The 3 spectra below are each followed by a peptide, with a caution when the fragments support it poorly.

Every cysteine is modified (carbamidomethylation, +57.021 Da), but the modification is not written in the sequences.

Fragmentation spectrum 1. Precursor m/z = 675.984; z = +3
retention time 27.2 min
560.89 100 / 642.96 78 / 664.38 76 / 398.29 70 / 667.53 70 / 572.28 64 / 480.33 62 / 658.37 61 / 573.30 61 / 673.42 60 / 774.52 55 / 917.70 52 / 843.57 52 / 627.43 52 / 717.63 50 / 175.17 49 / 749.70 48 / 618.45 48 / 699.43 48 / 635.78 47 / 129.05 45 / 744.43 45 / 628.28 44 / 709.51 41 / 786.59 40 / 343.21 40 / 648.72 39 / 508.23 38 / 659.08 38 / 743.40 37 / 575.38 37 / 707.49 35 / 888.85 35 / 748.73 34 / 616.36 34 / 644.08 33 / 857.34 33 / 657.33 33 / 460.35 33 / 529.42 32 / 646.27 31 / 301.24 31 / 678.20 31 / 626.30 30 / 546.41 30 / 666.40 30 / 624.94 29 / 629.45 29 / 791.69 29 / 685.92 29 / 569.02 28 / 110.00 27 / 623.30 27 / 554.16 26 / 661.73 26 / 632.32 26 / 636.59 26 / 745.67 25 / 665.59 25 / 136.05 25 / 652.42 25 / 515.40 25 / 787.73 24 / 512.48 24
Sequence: EGNDLYHEM(+15.99)M(+15.99)TTGVIKR
Est. probability: 99%
Intensity explained: 15% | Bonds covered: 7 of 16 | Protein's organism: Toxoplasma gondii
Fragment ions:
| m/z | ion |
|---|---|
| 110.00 | Imm-H |
| 136.05 | Imm-Y |
| 175.17 | y1 |
| 301.24 | b3 |
| 515.40 | y4 |
| 572.28 | y5 |
| 673.42 | y6 |
| 749.70 | y12(2+) |
| 774.52 | y7 |

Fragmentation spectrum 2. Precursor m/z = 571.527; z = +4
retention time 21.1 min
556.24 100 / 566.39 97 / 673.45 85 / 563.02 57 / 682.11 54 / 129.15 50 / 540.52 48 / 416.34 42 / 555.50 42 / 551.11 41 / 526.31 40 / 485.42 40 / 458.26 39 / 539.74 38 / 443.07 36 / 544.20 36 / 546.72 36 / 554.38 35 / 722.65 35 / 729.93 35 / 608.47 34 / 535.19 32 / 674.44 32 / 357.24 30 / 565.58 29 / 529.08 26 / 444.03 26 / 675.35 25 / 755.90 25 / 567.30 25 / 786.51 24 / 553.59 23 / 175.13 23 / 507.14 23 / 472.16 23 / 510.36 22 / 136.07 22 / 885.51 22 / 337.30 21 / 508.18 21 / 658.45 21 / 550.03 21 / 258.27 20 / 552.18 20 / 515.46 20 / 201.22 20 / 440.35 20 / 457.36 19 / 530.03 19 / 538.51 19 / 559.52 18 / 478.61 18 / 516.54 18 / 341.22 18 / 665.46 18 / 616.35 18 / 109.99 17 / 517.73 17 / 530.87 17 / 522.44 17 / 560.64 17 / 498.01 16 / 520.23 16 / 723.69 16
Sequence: TREGNDLYHEM(+15.99)M(+15.99)TTGVIKR
Est. probability: 99%
Intensity explained: 26% | Bonds covered: 9 of 18 | Protein's organism: Toxoplasma gondii
Fragment ions:
| m/z | ion |
|---|---|
| 109.99 | Imm-H |
| 136.07 | Imm-Y |
| 175.13 | y1 |
| 258.27 | b2 |
| 337.30 | b6(2+) or y6(2+) |
| 416.34 | y3 |
| 515.46 | y4 |
| 535.19 | y9(2+) |
| 544.20 | b9(2+) |
| 554.38 | y5-H2O |
| 608.47 | b10(2+) |
| 673.45 | y6 |
| 674.44 | y6+i |
| 682.11 | b11(2+) |
| 786.51 | b7 |

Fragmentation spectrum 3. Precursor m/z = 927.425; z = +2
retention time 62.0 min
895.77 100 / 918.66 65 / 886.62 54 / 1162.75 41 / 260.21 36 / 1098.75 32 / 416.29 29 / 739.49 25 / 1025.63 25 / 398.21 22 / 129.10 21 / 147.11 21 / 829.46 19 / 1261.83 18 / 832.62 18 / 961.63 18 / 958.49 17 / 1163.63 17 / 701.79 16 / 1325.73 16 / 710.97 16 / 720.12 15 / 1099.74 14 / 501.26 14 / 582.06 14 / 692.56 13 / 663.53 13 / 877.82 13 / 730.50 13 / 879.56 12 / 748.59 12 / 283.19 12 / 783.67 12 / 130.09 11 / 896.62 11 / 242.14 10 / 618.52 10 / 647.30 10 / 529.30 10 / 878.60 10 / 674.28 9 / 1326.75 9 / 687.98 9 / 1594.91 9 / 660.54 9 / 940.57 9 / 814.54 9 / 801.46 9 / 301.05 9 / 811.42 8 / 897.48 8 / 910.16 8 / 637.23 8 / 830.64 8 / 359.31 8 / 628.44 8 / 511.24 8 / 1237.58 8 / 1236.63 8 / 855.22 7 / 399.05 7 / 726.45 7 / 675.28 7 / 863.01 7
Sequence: EGNDLYHEMM(+15.99)TTGVIK
Est. probability: 55%
Alternatives: EGNDLYHEM(+15.99)MTTGVIK, 45%
Too few site-determining ions to place the modification firmly.
Protein's organism: Toxoplasma gondii
Fragment ions (first sequence):
| m/z | ion |
|---|---|
| 147.11 | y1 |
| 260.21 | y2 |
| 283.19 | b3-H2O |
| 359.31 | y3 |
| 398.21 | b4-H2O |
| 399.05 | b4-H2O+i |
| 416.29 | b4 or y4 |
| 501.26 | a5 |
| 511.24 | b5-H2O |
| 529.30 | b5 |
| 582.06 | y10(2+) |
| 618.52 | y6 |
| 663.53 | y11(2+) |
| 674.28 | b6-H2O |
| 710.97 | y12-H2O(2+) or b12-H2O(2+) |
| 720.12 | y12(2+) or b12(2+) |
| 748.59 | b13(2+) or y7-NH3 |
| 801.46 | a7 |
| 811.42 | b7-H2O |
| 829.46 | b7 |
| 830.64 | b7+i |
| 863.01 | y15(2+) |
| 879.56 | y8-NH3 |
| 918.66 | prec-H2O(2+) |
| 940.57 | b8-H2O |
| 958.49 | b8 |
| 1025.63 | y9 |
| 1162.75 | y10 |
| 1163.63 | y10+i |
| 1236.63 | b10 |
| 1325.73 | y11 |
| 1326.75 | y11+i |

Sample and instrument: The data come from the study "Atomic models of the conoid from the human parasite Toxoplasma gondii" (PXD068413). Organism of origin: Toxoplasma gondii. Cryo-EM structures of the Toxoplasma gondii conoid complexes were determined and conoid proteins identified. Proteomics of isolated conoid preparations (gel-separated, pooled sections) supported protein identification; a single run is deposited. The peptides result from digestion with trypsin. Source instrument: Orbitrap Eclipse. Low-resolution MS/MS; allow 0.5 m/z on fragment masses.